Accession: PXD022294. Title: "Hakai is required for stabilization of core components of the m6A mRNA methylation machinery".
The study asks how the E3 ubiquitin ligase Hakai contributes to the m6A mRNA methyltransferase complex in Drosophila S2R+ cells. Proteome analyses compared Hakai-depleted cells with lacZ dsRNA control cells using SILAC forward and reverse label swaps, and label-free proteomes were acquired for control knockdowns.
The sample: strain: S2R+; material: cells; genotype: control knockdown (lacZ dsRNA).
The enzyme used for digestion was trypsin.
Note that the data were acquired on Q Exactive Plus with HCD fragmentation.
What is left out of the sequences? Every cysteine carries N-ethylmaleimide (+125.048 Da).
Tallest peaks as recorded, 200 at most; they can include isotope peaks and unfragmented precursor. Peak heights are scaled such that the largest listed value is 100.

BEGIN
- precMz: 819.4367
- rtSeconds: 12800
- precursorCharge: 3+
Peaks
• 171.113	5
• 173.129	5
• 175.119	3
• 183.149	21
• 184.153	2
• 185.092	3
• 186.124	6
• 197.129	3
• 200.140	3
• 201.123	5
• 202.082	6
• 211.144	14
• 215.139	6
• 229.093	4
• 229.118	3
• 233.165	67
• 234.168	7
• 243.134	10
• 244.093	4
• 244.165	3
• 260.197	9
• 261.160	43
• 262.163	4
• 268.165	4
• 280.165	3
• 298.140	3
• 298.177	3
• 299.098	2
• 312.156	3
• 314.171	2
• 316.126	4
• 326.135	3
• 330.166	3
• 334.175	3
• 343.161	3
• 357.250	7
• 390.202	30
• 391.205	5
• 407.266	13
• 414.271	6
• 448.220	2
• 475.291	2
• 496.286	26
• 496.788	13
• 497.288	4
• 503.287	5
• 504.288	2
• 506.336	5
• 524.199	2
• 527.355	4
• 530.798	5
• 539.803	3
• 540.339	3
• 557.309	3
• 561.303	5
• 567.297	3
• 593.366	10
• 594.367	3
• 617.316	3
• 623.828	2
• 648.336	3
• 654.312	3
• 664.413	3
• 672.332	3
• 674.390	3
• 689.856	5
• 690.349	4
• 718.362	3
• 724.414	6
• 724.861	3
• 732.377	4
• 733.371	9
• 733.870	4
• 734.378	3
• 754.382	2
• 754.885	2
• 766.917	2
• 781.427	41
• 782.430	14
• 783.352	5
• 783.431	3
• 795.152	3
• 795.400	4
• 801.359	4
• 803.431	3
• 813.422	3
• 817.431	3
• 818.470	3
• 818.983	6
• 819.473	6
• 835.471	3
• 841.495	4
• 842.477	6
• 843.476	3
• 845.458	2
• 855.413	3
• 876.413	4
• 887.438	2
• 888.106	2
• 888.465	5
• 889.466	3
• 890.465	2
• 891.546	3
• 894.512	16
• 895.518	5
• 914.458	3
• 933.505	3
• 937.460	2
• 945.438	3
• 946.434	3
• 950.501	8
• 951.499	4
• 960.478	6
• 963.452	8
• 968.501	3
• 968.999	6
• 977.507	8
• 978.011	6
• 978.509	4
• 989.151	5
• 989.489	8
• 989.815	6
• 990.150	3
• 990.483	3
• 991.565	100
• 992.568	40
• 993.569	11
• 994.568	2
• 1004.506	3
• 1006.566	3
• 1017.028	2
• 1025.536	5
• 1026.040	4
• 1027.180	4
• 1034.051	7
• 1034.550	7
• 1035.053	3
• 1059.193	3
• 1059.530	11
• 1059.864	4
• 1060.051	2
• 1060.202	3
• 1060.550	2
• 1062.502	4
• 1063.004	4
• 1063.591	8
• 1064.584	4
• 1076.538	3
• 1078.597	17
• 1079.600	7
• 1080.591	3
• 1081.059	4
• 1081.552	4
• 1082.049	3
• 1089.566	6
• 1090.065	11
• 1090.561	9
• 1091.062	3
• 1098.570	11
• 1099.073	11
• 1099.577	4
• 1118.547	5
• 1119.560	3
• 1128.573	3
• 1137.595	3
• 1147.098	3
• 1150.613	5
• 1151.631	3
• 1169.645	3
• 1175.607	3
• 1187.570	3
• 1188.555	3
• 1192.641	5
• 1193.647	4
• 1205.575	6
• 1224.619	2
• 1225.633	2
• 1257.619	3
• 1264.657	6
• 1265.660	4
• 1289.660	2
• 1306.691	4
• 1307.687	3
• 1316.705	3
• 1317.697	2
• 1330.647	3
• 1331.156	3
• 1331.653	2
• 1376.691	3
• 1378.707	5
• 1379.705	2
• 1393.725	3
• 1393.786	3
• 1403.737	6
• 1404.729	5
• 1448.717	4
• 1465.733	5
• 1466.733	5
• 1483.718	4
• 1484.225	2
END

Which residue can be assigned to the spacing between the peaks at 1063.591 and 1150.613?
The peaks are 87.022 apart, matching serine (S) with residue mass 87.032.

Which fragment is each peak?
| m/z | ion |
|---|---|
| 171.113 | int(IG) |
| 173.129 | int(LS-CO) |
| 183.149 | int(PL-CO) |
| 184.153 | int(PL-CO) isotope |
| 185.092 | int(SP) |
| 186.124 | int(GK) |
| 201.123 | int(LS) |
| 202.082 | int(SN) |
| 211.144 | int(PL) |
| 215.139 | int(LE-CO) |
| 229.093 | int(NN) |
| 229.118 | int(DL) |
| 233.165 | a2 |
| 234.168 | a2 isotope |
| 243.134 | int(LE) |
| 260.197 | y2 |
| 261.160 | b2 |
| 262.163 | b2 isotope |
| 268.165 | int(PLG) |
| 280.165 | int(SPL-H2O) |
| 298.177 | int(SPL) |
| 316.126 | int(SNN) |
| 334.175 | int(SVF) |
| 390.202 | b3 |
| 391.205 | b3 isotope |
| 407.266 | y3 |
| 448.220 | int(GKFD) |
| 475.291 | a4 |
| 496.286 | y9 2+ |
| 496.788 | y9 2+ isotope |
| 497.288 | y9 2+ 2nd isotope |
| 503.287 | b4 |
| 504.288 | b4 isotope |
| 506.336 | y4 |
| 530.798 | y10-H2O 2+ |
| 539.803 | y10 2+ |
| 567.297 | b10-NH3 2+ |
| 593.366 | y5 |
| 594.367 | y5 isotope |
| 623.828 | b11-H2O 2+ |
| 689.856 | b12 2+ |
| 724.414 | y6 |
| 724.861 | b13-NH3 2+ |
| 733.371 | b13 2+ |
| 733.870 | b13 2+ isotope |
| 734.378 | b13 2+ 2nd isotope |
| 781.427 | y7 |
| 782.430 | y7 isotope |
| 783.431 | y7 2nd isotope |
| 835.471 | b7 |
| 894.512 | y8 |
| 895.518 | y8 isotope |
| 950.501 | b8 |
| 951.499 | b8 isotope |
| 968.501 | y18-H2O 2+ |
| 968.999 | y18-NH3 2+ |
| 977.507 | y18 2+ |
| 978.011 | y18 2+ isotope |
| 978.509 | y18 2+ 2nd isotope |
| 991.565 | y9 |
| 992.568 | y9 isotope |
| 993.569 | y9 2nd isotope |
| 994.568 | y9 3rd isotope |
| 1034.051 | y19 2+ |
| 1034.550 | y19 2+ isotope |
| 1035.053 | y19 2+ 2nd isotope |
| 1063.591 | b9 |
| 1078.597 | y10 |
| 1079.600 | y10 isotope |
| 1089.566 | y20-H2O 2+ |
| 1090.065 | y20-H2O 2+ isotope |
| 1090.561 | y20-H2O 2+ 2nd isotope |
| 1091.062 | y20-H2O 2+ 3rd isotope |
| 1098.570 | y20 2+ |
| 1099.073 | y20 2+ isotope |
| 1099.577 | y20 2+ 2nd isotope |
| 1150.613 | b10 |
| 1175.607 | y11-NH3 |
| 1192.641 | y11 |
| 1193.647 | y11 isotope |
| 1264.657 | b11 |
| 1265.660 | b11 isotope |
| 1289.660 | y12-NH3 |
| 1306.691 | y12 |
| 1307.687 | y12 isotope |
| 1376.691 | y13-NH3 |
| 1378.707 | b12 |
| 1379.705 | b12 isotope |
| 1393.725 | y13 |
| 1448.717 | b13-NH3 |
| 1465.733 | b13 |
| 1466.733 | b13 isotope |

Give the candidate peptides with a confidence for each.
1) FLEIGKFDLSNNSPLGMSVFLK, probability 0.99

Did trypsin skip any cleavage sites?
1 missed: after K6.